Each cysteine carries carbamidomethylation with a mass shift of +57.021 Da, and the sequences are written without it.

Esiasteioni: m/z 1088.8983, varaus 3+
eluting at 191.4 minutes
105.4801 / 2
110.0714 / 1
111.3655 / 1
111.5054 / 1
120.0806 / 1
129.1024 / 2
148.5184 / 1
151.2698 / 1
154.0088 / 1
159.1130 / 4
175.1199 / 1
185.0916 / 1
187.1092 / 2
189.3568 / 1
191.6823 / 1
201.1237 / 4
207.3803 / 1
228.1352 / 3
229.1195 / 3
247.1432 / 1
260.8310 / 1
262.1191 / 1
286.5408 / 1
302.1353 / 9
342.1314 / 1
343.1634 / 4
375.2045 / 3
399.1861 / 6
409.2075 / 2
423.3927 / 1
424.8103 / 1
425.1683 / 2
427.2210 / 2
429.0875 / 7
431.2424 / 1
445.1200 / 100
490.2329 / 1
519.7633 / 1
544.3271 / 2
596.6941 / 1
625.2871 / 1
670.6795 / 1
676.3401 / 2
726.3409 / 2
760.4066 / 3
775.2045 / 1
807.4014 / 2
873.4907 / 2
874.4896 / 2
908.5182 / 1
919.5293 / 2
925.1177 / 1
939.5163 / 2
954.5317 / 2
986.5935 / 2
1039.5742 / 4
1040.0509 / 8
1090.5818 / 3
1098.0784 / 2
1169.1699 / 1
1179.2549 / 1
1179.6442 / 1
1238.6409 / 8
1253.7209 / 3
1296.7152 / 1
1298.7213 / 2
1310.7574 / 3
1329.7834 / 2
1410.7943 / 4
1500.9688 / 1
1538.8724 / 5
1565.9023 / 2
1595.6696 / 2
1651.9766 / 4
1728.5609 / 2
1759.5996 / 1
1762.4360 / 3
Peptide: SVDLNFLPSVDPETVLQTGHELLSELQQR (confidence 90%)
Modified residues: none
Elemental formula: C143H230N38O49
Precursor mass error: +1.7 ppm
Share of listed intensity explained: 16%
Bond coverage: 10 of 28
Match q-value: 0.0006
From protein: SEC14 domain and spectrin repeat-containing protein 1 (SESTD1, Q86VW0)
Precursor neutral mass: 3263.673 Da
Peak identities:
- H immonium, 110.0714
- F immonium, 120.0806
- a(2)+, 159.1130
- y(1)+, 175.1199
- b(2)+, 187.1092
- b(3)+, 302.1353
- y(3)+, 431.2424
- y(4)+, 544.3271
- b(6)+, 676.3401
- y(6)+, 760.4066
- y(7)+, 873.4907
- y(7)+ M+1, 874.4896
- y(18)++, 1039.5742
- y(22)++, 1238.6409

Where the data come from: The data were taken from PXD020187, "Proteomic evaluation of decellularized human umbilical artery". The sample comes from Homo sapiens. The sample: material: umbilical artery; treatment: native (not decellularized). The enzyme used for digestion was trypsin. For these measurements the instrument was LTQ and fragmentation was done by HCD.